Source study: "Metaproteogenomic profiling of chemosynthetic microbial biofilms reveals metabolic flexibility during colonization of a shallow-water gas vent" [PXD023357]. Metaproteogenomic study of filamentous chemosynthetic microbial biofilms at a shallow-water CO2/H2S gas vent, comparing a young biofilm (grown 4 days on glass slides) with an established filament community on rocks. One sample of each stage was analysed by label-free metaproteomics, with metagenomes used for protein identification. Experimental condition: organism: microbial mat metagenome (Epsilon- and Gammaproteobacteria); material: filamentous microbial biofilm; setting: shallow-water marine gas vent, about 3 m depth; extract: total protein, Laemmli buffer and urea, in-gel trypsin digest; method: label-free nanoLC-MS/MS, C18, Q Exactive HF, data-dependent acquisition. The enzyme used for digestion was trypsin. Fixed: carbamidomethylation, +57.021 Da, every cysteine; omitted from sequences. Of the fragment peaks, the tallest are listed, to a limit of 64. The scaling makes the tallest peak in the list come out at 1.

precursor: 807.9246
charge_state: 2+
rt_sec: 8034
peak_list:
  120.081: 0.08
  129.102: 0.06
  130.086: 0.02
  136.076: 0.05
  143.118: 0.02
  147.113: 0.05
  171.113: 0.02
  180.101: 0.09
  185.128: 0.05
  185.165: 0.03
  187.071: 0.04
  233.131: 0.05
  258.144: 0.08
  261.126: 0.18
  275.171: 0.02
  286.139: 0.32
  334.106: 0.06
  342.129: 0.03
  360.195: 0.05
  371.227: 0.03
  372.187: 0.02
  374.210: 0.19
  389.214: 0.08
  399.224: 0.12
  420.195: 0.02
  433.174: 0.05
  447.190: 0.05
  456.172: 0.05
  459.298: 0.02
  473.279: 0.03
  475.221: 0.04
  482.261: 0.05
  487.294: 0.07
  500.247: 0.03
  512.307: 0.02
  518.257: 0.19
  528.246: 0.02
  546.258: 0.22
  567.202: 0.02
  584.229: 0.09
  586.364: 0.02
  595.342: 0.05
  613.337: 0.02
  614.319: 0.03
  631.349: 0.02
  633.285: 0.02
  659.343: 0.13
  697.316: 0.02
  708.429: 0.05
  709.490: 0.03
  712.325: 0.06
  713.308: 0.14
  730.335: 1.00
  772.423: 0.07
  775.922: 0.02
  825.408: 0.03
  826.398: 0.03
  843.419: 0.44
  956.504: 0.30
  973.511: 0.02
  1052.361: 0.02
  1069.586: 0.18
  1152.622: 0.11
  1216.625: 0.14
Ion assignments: y1-18 at 129.102 | y1-17 at 130.086 | y1 at 147.113 | b2 at 187.071 | int(IM[Oxidation]-28) at 233.131 | a3 at 258.144 | int(IM[Oxidation]) at 261.126 | y2 at 275.171 | b3 at 286.139 | int(PDE) at 342.129 | int(VIM[Oxidation]) at 360.195 | a4 at 371.227 | y3-17 at 372.187 | int(IM[Oxidation]I) at 374.210 | y3 at 389.214 | b4 at 399.224 | int(PDEN) at 456.172 | int(VIM[Oxidation]I) at 473.279 | int(DVIM[Oxidation]) at 475.221 | b5-64 at 482.261 | int(IM[Oxidation]IL) at 487.294 | y4-18 at 500.247 | y4 at 518.257 | b5-18 at 528.246 | b5 at 546.258 | int(PDENQ) at 584.229 | b6-64 at 595.342 | a6 at 631.349 | y5 at 633.285 | b6 at 659.343 | b7-64 at 708.429 | y6-18 at 712.325 | y6-17 at 713.308 | y6 at 730.335 | b7 at 772.423 | p-64^2+ at 775.922 | y7-18 at 825.408 | y7-17 at 826.398 | y7 at 843.419 | y8 at 956.504 | y9 at 1069.586 | y10-64 at 1152.622 | y10 at 1216.625
Peptide matches:
1. ADVIM[Oxidation]ILLPDENQK (prob. 0.99)
Modifications: oxidation on M5; Precursor mass error: +0.7 ppm; Bond coverage: 12 of 13; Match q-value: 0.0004; Neutral mass: 1613.835 Da